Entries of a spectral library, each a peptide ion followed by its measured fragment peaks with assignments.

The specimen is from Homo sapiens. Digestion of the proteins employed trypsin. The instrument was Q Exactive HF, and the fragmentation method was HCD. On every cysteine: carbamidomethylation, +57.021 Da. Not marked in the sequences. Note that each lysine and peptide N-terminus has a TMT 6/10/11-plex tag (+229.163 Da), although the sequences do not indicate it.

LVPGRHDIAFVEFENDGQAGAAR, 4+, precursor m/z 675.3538
110.072 7 imm. H
120.081 100 imm. F
158.092 9 y1-17
175.119 23 y1
200.103 7 int. QA
229.129 9 y2-17
230.170 60 cleaved tag
231.113 8
246.156 7 y2
249.123 10 int. EF-28
277.118 7 int. EF
315.259 16 a1
343.254 34 b1
374.215 28 y4
376.276 31
442.323 23 b2
445.252 36 y5
458.281 43
463.307 6
494.282 15 b7-17^2+
502.796 59 b7^2+
559.338 18 b8^2+
573.311 7 y6
580.859 10
594.856 58 b9^2+
630.332 45 y7
654.393 37
668.390 70 b10^2+
703.927 10
717.924 25 b11^2+
745.359 14 y8
768.449 8
782.446 40 b12^2+
859.402 18 y9
893.529 28
973.561 7
1008.557 10
1122.569 6
1193.680 7
1195.681 7
Assignment confidence: high, 99%

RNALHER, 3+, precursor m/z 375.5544
110.072 100 imm. H
112.087 11 imm. R-17
115.087 13
116.071 11
144.023 6
158.092 15 y1-17
175.119 66 y1
193.639 13 b1^2+
221.114 15 y3^2+
230.170 16 cleaved tag
236.663 17
247.197 8
249.098 7 int. HE-18
250.661 9 b2^2+
267.109 12 int. HE
272.182 13
285.119 6
286.179 8 b3^2+
304.161 20 y2
328.724 18
342.722 8 b4^2+
343.711 18
344.249 6
369.245 8
369.879 6 parent-17^3+
397.253 20
411.251 8 b5^2+
424.194 7 y3-17
441.220 39 y3
455.293 9
483.288 41 b2-17
526.330 15
554.304 9 y4
554.325 26 b3-17
571.351 6 b3
625.341 7 y5
656.440 12 a4
667.408 14 b4-17
684.435 13 b4
739.385 7 y6
Assignment confidence: high, 99%

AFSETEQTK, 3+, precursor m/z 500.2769
110.072 8
120.081 8 imm. F
136.076 14
140.071 14
167.082 16
185.092 17
195.076 11
199.071 7
203.103 9
208.307 7
213.087 14
230.170 89 cleaved tag
230.176 9
240.098 9
273.212 26 a1
294.189 12 y3-18^2+
301.207 58 b1
376.276 100 y1
404.234 8
420.281 21 a2
448.276 64 b2
459.313 8 y2-18
477.323 80 y2
507.313 19 a3
517.297 26 b3-18
535.308 77 b3
559.320 7
570.345 9
587.372 8 y3-18
588.355 32 y3-17
605.382 29 y3
636.355 41 a4
646.340 11 b4-18
664.350 72 b4
699.386 9
721.373 10
737.403 14 a5
747.387 39 b5-18
765.397 20 b5
894.440 7 b6
Assignment confidence: high, 99%

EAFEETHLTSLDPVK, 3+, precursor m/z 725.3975
110.072 100 imm. H
120.081 7 imm. F
136.076 6
173.056 4
175.119 6
197.128 3 int. PV
211.119 4 int. TH-28
223.155 4 int. HL-28
230.170 31 cleaved tag
230.177 6
239.114 4 int. TH
248.092 4
251.150 6 int. HL
347.160 4
359.213 9 b1
369.177 9
376.276 39 y1
384.297 4
430.250 10 b2
440.214 6
475.344 6 y2
514.256 4
523.262 7
537.259 9 b7^2+
572.397 68 y3
577.318 12 b3
644.347 4
662.404 4
678.367 4 a4
687.424 6 y4
706.361 21 b4
744.447 7
807.408 7 a5
835.403 36 b5
887.540 3 y6
892.423 9
908.456 8 a6
918.441 19 b6-18
936.452 34 b6
988.589 3 y7
Assignment confidence: high, 99%

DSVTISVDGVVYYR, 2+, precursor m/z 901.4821
110.072 9
120.081 7
136.076 30 imm. Y
158.092 12 y1-17
175.119 47 y1
206.092 9
230.170 42 cleaved tag
230.177 23
256.165 8 int. GVV
272.124 10 int. VDG
273.212 18
299.139 13
321.156 17 y2-17
345.197 39 b1
376.276 10
384.297 9
404.234 19 a2
430.242 16
432.229 44 b2
484.219 13 y3-17
501.246 8 y3
503.303 18 a3
531.298 25 b3
588.319 8
614.335 18 b4-18
632.345 33 b4
673.327 10
727.420 9 b5-18
745.430 19 b5
756.403 100 y6
814.450 14 b6-18
832.461 19 b6
1046.556 16 b8
1057.532 16 y9
1103.580 20 b9
1170.619 7 y10
1202.646 8 b10
1271.663 10 y11
1457.764 11 y13
1644.831 10
Assignment confidence: high, 99%